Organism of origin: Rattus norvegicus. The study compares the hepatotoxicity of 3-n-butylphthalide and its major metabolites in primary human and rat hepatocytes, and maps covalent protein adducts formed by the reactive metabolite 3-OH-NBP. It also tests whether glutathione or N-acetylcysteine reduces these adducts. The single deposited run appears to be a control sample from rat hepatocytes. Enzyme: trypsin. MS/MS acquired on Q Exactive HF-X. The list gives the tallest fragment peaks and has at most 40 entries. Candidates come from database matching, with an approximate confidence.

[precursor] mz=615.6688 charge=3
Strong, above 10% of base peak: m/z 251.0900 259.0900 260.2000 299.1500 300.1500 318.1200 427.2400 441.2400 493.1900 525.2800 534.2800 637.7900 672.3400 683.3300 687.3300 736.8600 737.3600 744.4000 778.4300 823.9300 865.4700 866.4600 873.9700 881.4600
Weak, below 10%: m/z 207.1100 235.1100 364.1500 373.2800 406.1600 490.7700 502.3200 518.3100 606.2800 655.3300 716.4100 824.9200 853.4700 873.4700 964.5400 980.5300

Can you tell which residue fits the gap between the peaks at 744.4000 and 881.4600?
Difference 137.0600, in line with histidine (H) (residue mass 137.0589).

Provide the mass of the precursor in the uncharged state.
Subtract 1.00728 from the m/z and multiply the result by 3: 1843.985 Da.

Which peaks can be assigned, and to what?
y2+ +LK: 260.2000
y3+ +L: 373.2800
y4+ +E: 502.3200
y6+ +FE: 778.4300
y7+ +S: 865.4700
y8+ +V: 964.5400
y13++: 823.9300
y14++ +V: 873.4700
b4+: 518.3100
b6+ +PE: 744.4000
b7+ +H: 881.4600
b7++: 441.2400
b8+ +V: 980.5300
b8++: 490.7700
b9++ +S: 534.2800
b11++ +FE: 672.3400
b12++ +E: 736.8600
y11-H2O++: 655.3300
b9-H2O++: 525.2800
a6+: 716.4100
a7+: 853.4700
internal EE: 259.0900
internal SFE: 364.1500
internal FEE: 406.1600
internal SFEE: 493.1900
b12++ 13C: 737.3600
y14++ 13C: 873.9700

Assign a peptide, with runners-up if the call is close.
{"VVYRPEHVSFEELLK": 0.99}

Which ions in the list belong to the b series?
b4, b6, b7, b8, b9, b11 and b12.

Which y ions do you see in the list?
y2, y3, y4, y6, y7, y8, y13 and y14.

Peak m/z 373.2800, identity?
m/z 373.2800 is identified as y3+, representing the last 3 residues (LLK), charge 1+.

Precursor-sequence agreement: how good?
Calc. m/z 615.6684, error +0.7 ppm.